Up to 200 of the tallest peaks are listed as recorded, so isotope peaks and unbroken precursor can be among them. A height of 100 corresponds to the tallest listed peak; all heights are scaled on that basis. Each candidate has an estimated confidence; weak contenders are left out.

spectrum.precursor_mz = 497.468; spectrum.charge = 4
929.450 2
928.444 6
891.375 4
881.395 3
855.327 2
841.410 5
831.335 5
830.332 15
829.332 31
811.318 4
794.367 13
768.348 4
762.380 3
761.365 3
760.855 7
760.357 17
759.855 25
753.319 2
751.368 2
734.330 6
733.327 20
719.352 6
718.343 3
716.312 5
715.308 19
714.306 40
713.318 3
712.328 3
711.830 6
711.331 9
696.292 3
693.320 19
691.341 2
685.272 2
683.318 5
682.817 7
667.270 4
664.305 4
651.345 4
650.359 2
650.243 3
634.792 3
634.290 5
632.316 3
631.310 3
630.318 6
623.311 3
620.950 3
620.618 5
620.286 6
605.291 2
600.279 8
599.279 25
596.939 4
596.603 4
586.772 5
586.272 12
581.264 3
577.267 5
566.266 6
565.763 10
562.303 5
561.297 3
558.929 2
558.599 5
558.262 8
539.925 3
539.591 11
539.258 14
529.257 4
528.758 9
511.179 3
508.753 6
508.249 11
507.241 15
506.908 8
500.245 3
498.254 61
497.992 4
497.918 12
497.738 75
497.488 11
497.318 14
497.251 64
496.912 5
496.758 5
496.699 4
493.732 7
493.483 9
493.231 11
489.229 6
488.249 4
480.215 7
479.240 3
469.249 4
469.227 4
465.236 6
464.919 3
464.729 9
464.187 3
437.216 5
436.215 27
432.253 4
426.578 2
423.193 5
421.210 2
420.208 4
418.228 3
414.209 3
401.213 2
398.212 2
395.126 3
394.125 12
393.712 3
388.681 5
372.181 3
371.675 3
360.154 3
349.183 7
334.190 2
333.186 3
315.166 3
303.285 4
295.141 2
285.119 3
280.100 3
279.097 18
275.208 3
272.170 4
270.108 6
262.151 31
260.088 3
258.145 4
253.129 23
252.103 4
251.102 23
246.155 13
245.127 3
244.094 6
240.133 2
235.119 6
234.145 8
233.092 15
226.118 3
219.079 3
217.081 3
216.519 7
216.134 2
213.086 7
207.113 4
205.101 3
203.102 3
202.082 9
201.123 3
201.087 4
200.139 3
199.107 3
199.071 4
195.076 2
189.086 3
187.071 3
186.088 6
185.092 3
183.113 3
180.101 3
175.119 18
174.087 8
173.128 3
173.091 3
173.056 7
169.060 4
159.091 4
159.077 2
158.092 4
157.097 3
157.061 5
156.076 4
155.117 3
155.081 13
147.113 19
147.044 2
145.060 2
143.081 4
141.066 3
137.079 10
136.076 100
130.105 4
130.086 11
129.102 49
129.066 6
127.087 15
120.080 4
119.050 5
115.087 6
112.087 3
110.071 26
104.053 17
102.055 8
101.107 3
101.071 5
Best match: GQGPDETMDGASGENEHKK
Reliability: high, 90%
Modified residues: none
Calculated mass: 1985.8385 Da
Bond coverage: 8 of 18
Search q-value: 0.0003
Fragment ions: 101.071 (Imm-Q), 101.107 (Imm-K), 102.055 (Imm-E), 104.053 (Imm-M), 110.071 (Imm-H), 129.102 (y1-H2O), 130.086 (y1-NH3), 130.105 (y1-H2O isotope), 147.113 (y1), 158.092 (a2), 169.060 (b2-NH3), 186.088 (b2), 262.151 (y4-H2O 2+), 275.208 (y2), 464.729 (y8 2+), 500.245 (y9 2+), 528.758 (y10 2+), 529.257 (y10 2+ isotope), 577.267 (y11-H2O 2+), 586.272 (y11 2+), 586.772 (y11 2+ isotope), 667.270 (b7-H2O), 841.410 (y7), 928.444 (y8), 929.450 (y8 isotope)
Probably co-isolated: NSTWSGESK, 2+, precursor 498.23. Ions: 202.082 (b2), 234.145 (y2), 420.208 (y4), 507.241 (y5), 693.320 (y6), 794.367 (y7)

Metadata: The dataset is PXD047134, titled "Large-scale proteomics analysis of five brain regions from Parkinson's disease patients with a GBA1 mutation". The sample derives from Homo sapiens. Recorded for this sample: material: brain tissue; clinical group: idiopathic Parkinson's disease. Proteolytic enzyme: trypsin. The spectra come from Q Exactive HF, and fragmentation was by HCD.